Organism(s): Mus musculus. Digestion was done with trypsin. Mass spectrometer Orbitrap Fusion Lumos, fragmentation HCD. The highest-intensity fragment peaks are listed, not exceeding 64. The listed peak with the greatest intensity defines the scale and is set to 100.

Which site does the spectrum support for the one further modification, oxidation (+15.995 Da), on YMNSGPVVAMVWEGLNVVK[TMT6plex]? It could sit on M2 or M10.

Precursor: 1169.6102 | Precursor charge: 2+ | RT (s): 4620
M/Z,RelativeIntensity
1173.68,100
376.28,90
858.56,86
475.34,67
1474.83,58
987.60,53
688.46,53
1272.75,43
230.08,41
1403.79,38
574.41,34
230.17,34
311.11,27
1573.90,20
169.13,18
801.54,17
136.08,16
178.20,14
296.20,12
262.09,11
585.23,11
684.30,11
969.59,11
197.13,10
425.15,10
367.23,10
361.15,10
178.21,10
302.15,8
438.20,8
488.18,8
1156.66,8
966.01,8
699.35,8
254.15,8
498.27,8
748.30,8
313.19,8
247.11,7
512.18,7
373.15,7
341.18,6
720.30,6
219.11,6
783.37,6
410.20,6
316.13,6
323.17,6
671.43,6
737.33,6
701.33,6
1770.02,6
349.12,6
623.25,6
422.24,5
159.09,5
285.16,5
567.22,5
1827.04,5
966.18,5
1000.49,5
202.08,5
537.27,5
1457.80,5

It is M2, and not M10, that fits b2 at 311.11, y10 at 1403.79 and y11 at 1474.83. The site of modification is M2; the peptide is YM[Oxidation]NSGPVVAMVWEGLNVVK[TMT6plex].

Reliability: near certain
Identified fragments: 136.08 is imm(Y) | 159.09 is imm(W) | 169.13 is internal-PV-CO | 197.13 is internal-PV | 202.08 is internal-NS | 230.17 is cleaved tag | 247.11 is b2-CH4SO | 254.15 is internal-GPV | 262.09 is internal-M[Oxidation]N | 285.16 is internal-GLN | 296.20 is internal-PVV | 302.15 is internal-VAM | 311.11 is b2 | 313.19 is internal-NVV | 316.13 is internal-WE | 341.18 is internal-SGPV | 349.12 is internal-M[Oxidation]NS | 361.15 is b3-CH4SO | 367.23 is internal-PVVA | 373.15 is internal-WEG | 376.28 is y1 | 425.15 is b3 | 475.34 is y2 | 498.27 is internal-PVVAM | 512.18 is b4 | 574.41 is y3 | 671.43 is y4-NH3 | 688.46 is y4 | 701.33 is b7-CH4SO | 748.30 is b7-NH3 | 801.54 is y5 | 858.56 is y6 | 969.59 is y7-H2O | 987.60 is y7 | 1156.66 is y8-NH3 | 1173.68 is y8 | 1272.75 is y9 | 1403.79 is y10 | 1457.80 is y11-NH3 | 1474.83 is y11 | 1573.90 is y12 | 1770.02 is y14 | 1827.04 is y15